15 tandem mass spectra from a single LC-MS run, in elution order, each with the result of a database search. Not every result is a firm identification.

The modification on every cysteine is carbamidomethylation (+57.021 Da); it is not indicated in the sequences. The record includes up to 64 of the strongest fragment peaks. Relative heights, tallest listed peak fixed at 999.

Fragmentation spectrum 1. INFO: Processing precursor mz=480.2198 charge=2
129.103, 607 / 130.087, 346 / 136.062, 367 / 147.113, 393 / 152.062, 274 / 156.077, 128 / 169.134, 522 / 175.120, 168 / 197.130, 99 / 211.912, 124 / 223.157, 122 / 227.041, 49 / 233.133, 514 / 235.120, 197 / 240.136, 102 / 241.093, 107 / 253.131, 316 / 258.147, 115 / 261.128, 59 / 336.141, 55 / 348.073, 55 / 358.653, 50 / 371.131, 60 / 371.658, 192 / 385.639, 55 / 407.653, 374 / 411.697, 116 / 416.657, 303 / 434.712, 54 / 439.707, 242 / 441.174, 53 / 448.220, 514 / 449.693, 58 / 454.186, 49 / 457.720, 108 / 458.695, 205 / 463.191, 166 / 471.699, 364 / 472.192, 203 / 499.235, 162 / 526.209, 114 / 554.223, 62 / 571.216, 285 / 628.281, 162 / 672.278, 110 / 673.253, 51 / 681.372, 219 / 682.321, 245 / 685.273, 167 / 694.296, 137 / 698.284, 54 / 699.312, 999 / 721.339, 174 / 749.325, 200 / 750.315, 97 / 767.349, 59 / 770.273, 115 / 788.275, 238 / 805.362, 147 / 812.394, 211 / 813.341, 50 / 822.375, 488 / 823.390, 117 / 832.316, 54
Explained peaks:
  129.103 y1-H2O
  130.087 y1-NH3
  147.113 y1
  197.130 b2-CH4SO
  233.133 a2
  258.147 y2-NH3
  261.128 b2
  448.220 p-CH4SO++
  471.699 p-NH3++
  554.223 b5
  628.281 y5
  685.273 b6
  699.312 y6
  749.325 b7-CH4SO
  812.394 y7
  813.341 b7
Candidate: M(+15.99)IAEAMQK and a sodium ion in place of a proton (+21.982 Da), position not fixed by the fragments
Chance of being right: 90%
Neutral mass: 958.425 Da

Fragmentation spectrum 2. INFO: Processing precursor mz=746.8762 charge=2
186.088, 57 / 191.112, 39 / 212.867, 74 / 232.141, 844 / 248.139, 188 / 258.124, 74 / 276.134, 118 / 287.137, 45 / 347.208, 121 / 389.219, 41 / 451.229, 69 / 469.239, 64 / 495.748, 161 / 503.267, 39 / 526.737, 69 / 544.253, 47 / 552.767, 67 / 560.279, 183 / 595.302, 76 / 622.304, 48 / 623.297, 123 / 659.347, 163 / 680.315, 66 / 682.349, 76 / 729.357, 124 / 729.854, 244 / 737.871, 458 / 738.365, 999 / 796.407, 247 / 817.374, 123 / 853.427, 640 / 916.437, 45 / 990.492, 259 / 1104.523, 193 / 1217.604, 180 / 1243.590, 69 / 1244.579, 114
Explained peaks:
  232.141 y2
  248.139 a2
  258.124 b2-H2O
  276.134 b2
  389.219 b3
  495.748 y9++
  503.267 b4
  544.253 y10-NH3++
  552.767 y10++
  560.279 y5
  622.304 b5-H2O
  623.297 b5-NH3
  659.347 y6
  680.315 b6-NH3
  737.871 p-H2O++
  738.365 p-NH3++
  796.407 y7
  817.374 b7-NH3
  853.427 y8
  916.437 b8-NH3
  990.492 y9
  1104.523 y10
  1217.604 y11
  1243.590 b11-H2O
  1244.579 b11-NH3
Candidate: QFINHGHVNVN(+0.98)GR
Chance of being right: 99%
PTMs: deamidation on N11
Mass error: +3.2 ppm
Share of listed intensity explained: 84%
Neutral mass: 1491.738 Da
Residues the ladder does not order: Q1-F2, N9-N11, G12-R13

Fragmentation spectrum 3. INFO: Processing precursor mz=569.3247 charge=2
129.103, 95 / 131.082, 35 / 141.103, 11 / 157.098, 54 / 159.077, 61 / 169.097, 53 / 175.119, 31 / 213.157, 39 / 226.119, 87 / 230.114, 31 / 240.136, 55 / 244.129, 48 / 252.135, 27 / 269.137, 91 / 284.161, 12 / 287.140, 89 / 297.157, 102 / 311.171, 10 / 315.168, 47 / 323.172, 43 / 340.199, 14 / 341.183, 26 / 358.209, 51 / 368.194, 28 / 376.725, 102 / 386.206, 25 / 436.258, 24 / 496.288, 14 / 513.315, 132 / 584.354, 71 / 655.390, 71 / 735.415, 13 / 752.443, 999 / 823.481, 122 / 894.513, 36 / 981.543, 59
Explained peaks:
  129.103 a2
  131.082 SA-CO internal
  141.103 AP-CO internal
  157.098 b2
  159.077 SA internal
  169.097 AP internal
  175.119 y1
  226.119 b3-H2O
  230.114 SAA internal
  240.136 AAP internal
  244.129 b3
  297.157 b4-H2O
  311.171 AAPA internal
  315.168 b4
  358.209 a5
  368.194 b5-H2O
  376.725 y8++
  386.206 b5
  436.258 PAAPV internal
  496.288 y5-NH3
  513.315 y5
  584.354 y6
  655.390 y7
  735.415 y8-NH3
  752.443 y8
  823.481 y9
  894.513 y10
  981.543 y11
Candidate: GVSAAPAAPVAAR
Chance of being right: 99%
PTMs: none
Mass error: +4.1 ppm
Share of listed intensity explained: 88%
Neutral mass: 1136.635 Da
Residues the ladder does not order: G1-V2, P9-A12

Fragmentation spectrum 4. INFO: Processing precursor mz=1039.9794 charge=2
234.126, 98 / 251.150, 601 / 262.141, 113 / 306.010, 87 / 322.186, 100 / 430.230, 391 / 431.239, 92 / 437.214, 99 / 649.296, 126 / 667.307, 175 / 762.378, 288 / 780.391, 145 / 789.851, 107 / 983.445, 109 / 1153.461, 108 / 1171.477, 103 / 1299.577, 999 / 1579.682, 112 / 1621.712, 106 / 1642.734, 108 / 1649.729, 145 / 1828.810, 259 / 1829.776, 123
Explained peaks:
  251.150 b2
  262.141 y2
  322.186 b3
  430.230 y4
  437.214 b4
  649.296 b6-H2O
  667.307 b6
  762.378 b7-H2O
  780.391 b7
  789.851 b14++
  983.445 y18++
  1299.577 y12
  1642.734 y15
  1649.729 b15
  1828.810 y17
Candidate: LHADETIPAGCVYEAPADK with a sodium ion in place of a proton (+21.982 Da); the site is not settled
Chance of being right: 90%
Neutral mass: 2077.944 Da

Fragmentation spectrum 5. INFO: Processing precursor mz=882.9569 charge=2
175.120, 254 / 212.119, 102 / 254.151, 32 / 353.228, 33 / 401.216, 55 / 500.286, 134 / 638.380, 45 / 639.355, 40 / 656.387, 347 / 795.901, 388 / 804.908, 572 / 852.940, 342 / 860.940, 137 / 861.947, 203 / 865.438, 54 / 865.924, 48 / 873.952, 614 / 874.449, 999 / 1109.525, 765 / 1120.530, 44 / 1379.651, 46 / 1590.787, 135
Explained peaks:
  175.120 y1
  353.228 VRP internal
  401.216 y3
  638.380 y5-H2O
  639.355 y5-NH3
  656.387 y5
  795.901 b15++
  804.908 y14++
  873.952 p-H2O++
  874.449 p-NH3++
  1109.525 b11
  1590.787 b15
Candidate: VGGATYQVPVDVRPER plus a sodium ion in place of a proton (+21.982 Da), site not determined
Chance of being right: 40%
Neutral mass: 1763.899 Da

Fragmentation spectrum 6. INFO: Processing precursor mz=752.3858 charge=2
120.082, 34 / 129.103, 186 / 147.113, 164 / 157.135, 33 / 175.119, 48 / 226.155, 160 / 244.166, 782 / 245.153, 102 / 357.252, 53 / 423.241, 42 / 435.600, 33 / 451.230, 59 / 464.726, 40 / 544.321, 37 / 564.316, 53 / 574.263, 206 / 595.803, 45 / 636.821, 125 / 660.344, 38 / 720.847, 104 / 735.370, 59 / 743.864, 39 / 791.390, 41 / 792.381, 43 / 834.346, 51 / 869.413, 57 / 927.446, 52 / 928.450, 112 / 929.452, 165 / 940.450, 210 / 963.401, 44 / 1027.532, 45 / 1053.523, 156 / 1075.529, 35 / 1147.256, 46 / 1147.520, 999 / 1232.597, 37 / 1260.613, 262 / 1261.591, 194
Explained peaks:
  120.082 imm. F
  129.103 y1-H2O
  147.113 y1
  157.135 a2
  226.155 y2-H2O
  244.166 y2
  357.252 y3
  451.230 b4
  564.316 b5
  574.263 b10++
  595.803 y10++
  743.864 p-NH3++
  869.413 y7
  940.450 y8
  1147.520 b10
  1260.613 b11
Candidate: LAEHIANNFDIPK and a sodium ion in place of a proton (+21.982 Da), position not fixed by the fragments
Chance of being right: 90%
Neutral mass: 1502.757 Da

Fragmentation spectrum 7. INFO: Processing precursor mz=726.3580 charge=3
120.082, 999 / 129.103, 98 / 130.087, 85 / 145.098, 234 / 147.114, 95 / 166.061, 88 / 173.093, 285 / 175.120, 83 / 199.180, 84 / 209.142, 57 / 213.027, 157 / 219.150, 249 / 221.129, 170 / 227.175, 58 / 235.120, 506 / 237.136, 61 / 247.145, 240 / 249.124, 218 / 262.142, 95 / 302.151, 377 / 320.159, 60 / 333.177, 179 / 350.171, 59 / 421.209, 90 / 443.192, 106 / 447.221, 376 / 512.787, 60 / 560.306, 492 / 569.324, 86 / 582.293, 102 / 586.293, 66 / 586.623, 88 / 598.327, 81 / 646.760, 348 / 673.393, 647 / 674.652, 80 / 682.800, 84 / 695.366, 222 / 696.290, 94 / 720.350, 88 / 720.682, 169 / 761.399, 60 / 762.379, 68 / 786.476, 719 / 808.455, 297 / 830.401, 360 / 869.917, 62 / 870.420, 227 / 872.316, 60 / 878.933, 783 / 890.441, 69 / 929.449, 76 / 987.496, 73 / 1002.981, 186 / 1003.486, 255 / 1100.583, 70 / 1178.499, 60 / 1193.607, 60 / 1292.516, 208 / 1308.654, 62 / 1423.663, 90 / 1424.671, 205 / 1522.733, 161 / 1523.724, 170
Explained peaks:
  120.082 imm. F
  129.103 y1-H2O
  130.087 y1-NH3
  145.098 a2
  147.114 y1
  173.093 b2
  199.180 II-CO internal
  209.142 HV-CO internal
  221.129 TF-CO internal
  227.175 II internal
  235.120 PH internal
  237.136 HV internal
  249.124 TF internal
  262.142 y2
  302.151 b3-H2O
  320.159 b3
  333.177 y3
  350.171 TFT internal
  421.209 b4
  447.221 y4
  560.306 y5
  646.760 b12++
  673.393 y6
  696.290 b13++
  720.350 p-H2O+++
  720.682 p-NH3+++
  786.476 y7
  830.401 y15++
  869.917 y16-H2O++
  870.420 y16-NH3++
  878.933 y16++
  929.449 y17++
  1002.981 y18++
  1003.486 y18++ M+1
  1193.607 y11
  1292.516 b12
  1308.654 y12
  1423.663 y13
  1522.733 y14
  1523.724 y14 M+1
Candidate: ATFTPHVDDGDNVIIINADK, carrying a sodium ion in place of a proton (+21.982 Da) at an undetermined site
Chance of being right: 90%
Neutral mass: 2176.052 Da

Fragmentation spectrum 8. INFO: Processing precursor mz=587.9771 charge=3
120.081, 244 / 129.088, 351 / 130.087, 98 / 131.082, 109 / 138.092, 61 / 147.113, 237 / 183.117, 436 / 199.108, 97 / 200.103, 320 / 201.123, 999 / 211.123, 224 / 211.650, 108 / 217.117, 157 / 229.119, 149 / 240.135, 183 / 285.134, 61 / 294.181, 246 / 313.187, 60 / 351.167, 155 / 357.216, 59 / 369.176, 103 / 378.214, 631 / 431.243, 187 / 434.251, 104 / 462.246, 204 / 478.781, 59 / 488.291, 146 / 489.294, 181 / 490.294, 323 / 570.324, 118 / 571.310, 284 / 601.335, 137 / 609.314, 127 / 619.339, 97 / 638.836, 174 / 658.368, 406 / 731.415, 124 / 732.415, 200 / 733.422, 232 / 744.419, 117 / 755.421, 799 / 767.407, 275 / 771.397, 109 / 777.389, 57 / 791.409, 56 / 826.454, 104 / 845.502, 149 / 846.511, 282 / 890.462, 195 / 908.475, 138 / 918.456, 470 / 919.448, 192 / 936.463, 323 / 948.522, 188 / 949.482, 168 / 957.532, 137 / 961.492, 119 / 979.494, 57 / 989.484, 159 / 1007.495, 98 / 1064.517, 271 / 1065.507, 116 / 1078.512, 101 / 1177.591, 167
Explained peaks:
  120.081 imm. F
  130.087 y1-NH3
  147.113 y1
  201.123 a2
  229.119 b2
  285.134 HF internal
  294.181 y2
  357.216 VGTV internal
  369.176 b4-H2O
  378.214 y7++
  431.243 y3
  462.246 PGGLH internal
  601.335 y5
  609.314 PGGLHF internal
  638.836 y12++
  658.368 y6
  755.421 y7
  767.407 y15++
  826.454 y8
  908.475 a9
  918.456 b9-H2O
  936.463 b9
  989.484 b10-H2O
  1007.495 b10
  1064.517 y10
  1177.591 y11
Candidate: EVGTVVISEAPGGLHFK and a sodium ion in place of a proton (+21.982 Da), position not fixed by the fragments
Chance of being right: 90%
Neutral mass: 1760.909 Da

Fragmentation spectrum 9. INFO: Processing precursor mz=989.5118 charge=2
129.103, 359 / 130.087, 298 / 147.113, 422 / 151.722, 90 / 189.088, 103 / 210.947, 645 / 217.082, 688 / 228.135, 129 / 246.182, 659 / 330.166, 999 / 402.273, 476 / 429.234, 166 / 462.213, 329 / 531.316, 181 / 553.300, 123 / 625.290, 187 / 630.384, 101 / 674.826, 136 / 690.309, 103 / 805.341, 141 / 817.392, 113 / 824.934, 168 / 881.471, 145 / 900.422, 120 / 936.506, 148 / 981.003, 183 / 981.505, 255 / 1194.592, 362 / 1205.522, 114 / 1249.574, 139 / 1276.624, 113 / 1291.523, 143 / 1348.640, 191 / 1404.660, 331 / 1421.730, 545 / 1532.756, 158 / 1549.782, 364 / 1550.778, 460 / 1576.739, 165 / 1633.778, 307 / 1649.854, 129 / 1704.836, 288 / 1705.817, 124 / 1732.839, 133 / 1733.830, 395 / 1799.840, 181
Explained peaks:
  129.103 y1-H2O
  130.087 y1-NH3
  147.113 y1
  189.088 a2
  217.082 b2
  228.135 VQ internal
  246.182 y2
  330.166 b3
  402.273 y4
  429.234 b4
  531.316 y5
  630.384 y6
  824.934 y15++
  881.471 y16++
  981.003 p-NH3++
  981.505 p-NH3++ M+1
  1194.592 y11
  1249.574 b11
  1348.640 b12
  1421.730 y13
  1532.756 y14-NH3
  1549.782 y14
  1550.778 y14 M+1
  1576.739 b14
  1633.778 b15
  1704.836 a16
  1732.839 b16
Candidate: SEIVQNLEEGQVVEGVVK, carrying a sodium ion in place of a proton (+21.982 Da) at an undetermined site
Chance of being right: 90%
Neutral mass: 1977.009 Da

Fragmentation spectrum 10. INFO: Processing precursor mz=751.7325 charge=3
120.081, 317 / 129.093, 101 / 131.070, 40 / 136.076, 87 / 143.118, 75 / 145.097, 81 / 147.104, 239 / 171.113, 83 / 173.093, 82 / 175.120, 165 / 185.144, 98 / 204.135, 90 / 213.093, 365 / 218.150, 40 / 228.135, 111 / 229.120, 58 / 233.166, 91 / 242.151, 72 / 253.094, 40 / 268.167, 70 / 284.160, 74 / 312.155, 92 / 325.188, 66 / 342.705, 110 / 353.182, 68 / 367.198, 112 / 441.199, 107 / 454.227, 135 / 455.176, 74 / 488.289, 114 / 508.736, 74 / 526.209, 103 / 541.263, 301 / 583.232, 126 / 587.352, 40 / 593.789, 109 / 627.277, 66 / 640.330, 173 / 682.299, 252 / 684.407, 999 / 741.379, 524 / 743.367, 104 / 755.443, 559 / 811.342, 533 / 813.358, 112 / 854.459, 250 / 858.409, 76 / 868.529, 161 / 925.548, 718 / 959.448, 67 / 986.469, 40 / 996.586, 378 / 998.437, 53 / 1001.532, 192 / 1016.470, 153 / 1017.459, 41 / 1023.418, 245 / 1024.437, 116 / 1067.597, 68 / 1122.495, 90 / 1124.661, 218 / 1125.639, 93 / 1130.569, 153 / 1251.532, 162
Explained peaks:
  145.097 a2
  173.093 b2
  175.120 y1
  228.135 GLG internal
  242.151 LGA internal
  268.167 APV internal
  342.705 y6++
  488.289 y4
  587.352 y5
  627.277 b7-H2O
  684.407 y6
  755.443 y7
  868.529 y8
  925.548 y9
  959.448 b10
  996.586 y10
  1016.470 b11
  1124.661 y12
Candidate: TATN(+0.98)GQASVQGLGAAGLAPVAIER
Chance of being right: 90%
PTMs: deamidation on N4
Mass error: -0.2 ppm
Share of listed intensity explained: 39%
Neutral mass: 2252.176 Da
Residues the ladder does not order: T1-A2, T3-Q10, G13-A14, A21-E23

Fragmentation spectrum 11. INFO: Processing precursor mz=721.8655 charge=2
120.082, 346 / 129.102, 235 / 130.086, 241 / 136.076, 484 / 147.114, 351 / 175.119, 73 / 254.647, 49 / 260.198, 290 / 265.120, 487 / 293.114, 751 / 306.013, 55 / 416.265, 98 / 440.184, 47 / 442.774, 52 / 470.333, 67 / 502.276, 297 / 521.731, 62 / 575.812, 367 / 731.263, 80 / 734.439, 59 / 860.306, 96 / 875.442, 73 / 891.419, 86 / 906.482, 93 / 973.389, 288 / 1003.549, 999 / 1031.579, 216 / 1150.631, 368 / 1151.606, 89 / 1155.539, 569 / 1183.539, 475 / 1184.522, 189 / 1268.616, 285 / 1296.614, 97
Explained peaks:
  120.082 imm. F
  129.102 y1-H2O
  130.086 y1-NH3
  136.076 imm. Y
  147.114 y1
  260.198 y2
  265.120 a2
  293.114 b2
  440.184 b3
  470.333 y4
  502.276 y9++
  575.812 y10++
  731.263 b6
  860.306 b7
  906.482 y8
  973.389 b8
  1003.549 y9
  1150.631 y10
  1155.539 a10
  1183.539 b10
  1268.616 a11
  1296.614 b11
Candidate: YEFPGDEIPIIK + a sodium ion in place of a proton (+21.982 Da) (site open)
Chance of being right: 90%
Neutral mass: 1441.716 Da

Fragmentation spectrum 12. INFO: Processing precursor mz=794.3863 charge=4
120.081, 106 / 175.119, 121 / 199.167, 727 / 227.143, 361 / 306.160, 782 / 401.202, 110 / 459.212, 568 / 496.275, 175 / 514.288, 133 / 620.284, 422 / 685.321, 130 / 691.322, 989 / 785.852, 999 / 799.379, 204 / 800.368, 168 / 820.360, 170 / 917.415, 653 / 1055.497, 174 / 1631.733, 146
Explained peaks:
  175.119 y1
  306.160 y2
  401.202 IESA internal
  459.212 y8++
  496.275 b5-H2O
  514.288 b5
  620.284 y5
  691.322 y6
  820.360 y7
  917.415 y8
Candidate: LIESAIN(+0.98)GMLTSLDPHSSYLNPEAAQDMR
Chance of being right: 70%
Could also be: LIESAINGMLTSLDPHSSYLN(+0.98)PEAAQDMR (15%)
Neutral mass: 3173.516 Da

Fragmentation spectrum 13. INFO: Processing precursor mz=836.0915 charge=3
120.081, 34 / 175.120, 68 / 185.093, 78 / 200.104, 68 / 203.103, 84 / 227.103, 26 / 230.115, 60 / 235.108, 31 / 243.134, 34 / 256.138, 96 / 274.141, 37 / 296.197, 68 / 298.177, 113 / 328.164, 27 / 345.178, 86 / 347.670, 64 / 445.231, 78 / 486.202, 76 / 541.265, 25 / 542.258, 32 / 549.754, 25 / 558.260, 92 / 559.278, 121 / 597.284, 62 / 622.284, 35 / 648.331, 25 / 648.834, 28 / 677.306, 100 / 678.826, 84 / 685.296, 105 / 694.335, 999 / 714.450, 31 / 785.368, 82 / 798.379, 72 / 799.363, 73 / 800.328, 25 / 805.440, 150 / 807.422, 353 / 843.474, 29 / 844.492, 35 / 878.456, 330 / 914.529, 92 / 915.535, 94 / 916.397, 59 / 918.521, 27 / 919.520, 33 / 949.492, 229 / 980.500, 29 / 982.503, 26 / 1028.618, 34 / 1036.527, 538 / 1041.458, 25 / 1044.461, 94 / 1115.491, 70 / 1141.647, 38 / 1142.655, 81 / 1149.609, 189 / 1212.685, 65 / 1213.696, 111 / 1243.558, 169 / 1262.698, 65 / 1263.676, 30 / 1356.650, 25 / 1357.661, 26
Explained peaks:
  175.120 y1
  185.093 b2-H2O
  200.104 QA internal
  203.103 b2
  227.103 PE internal
  230.115 SAA internal
  243.134 LE internal
  298.177 b3-H2O
  328.164 QAQ internal
  347.670 y5++
  445.231 b4
  486.202 PEMQ internal
  541.265 b5-H2O
  559.278 b5
  597.284 y4
  677.306 y5-NH3
  685.296 PEMQAQ internal
  694.335 y5
  785.368 b7
  807.422 y6
  878.456 y7
  949.492 y8
  1036.527 y9
  1044.461 b9
  1149.609 y10
  1243.558 b11
  1262.698 y11
  1356.650 b12
  1357.661 b12 M+1
Candidate: TTLENPEMQAQLLSAALPYMQR isolated at M+1
Chance of being right: 99%
PTMs: none
Share of listed intensity explained: 69%
Neutral mass: 2505.253 Da (M+1 peak)
Residues the ladder does not order: L3-E4, P6-E7, M8-Q9, A10-Q11, Y19-Q21

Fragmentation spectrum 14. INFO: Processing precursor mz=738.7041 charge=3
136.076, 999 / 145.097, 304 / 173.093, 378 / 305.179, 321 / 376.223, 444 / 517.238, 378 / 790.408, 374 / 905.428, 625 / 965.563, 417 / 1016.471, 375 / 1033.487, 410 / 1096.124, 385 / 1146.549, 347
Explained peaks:
  136.076 imm. Y
  145.097 a2
  173.093 b2
  305.179 y3
  376.223 y4
  517.238 y10++
  790.408 y8
  905.428 y9
  1016.471 y10-NH3
  1033.487 y10
  1146.549 y11
Candidate: TAAGYASVLYAIQN(+0.98)GEEVATGK
Chance of being right: 90%
PTMs: deamidation on N14
Mass error: +2.4 ppm
Share of listed intensity explained: 86%
Neutral mass: 2213.090 Da
Residues the ladder does not order: T1-A2, A3-A11, G15-V18, T20-K22

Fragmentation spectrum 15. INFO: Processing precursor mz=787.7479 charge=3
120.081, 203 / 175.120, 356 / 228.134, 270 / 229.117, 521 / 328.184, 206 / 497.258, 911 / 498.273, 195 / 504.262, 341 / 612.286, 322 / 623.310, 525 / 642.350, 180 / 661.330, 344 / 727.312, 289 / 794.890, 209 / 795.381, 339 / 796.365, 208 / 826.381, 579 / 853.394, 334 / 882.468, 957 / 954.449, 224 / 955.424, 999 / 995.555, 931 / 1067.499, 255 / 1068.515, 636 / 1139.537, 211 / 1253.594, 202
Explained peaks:
  120.081 imm. F
  175.120 y1
  228.134 LN internal
  229.117 EV internal
  497.258 y4
  612.286 y5
  727.312 y6
  826.381 y7
  882.468 b8
  955.424 y8
  995.555 b9
  1068.515 y9
  1139.537 y10
  1253.594 y11
Candidate: FPEGQLPLILNALEVDN(+0.98)QGHR
Chance of being right: 98%
PTMs: deamidation on N17
Mass error: +4.0 ppm
Share of listed intensity explained: 69%
Neutral mass: 2360.222 Da
Residues the ladder does not order: F1-L8, Q18-H20

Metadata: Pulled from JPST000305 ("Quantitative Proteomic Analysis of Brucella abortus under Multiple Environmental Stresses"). The sample derives from Brucella abortus. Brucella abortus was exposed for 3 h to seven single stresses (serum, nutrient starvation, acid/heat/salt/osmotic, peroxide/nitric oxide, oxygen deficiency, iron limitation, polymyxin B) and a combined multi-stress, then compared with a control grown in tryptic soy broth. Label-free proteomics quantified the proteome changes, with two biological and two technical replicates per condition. Sample details: strain: 104-M; material: cells. Digestion enzyme: trypsin. Acquisition was done on Q Exactive.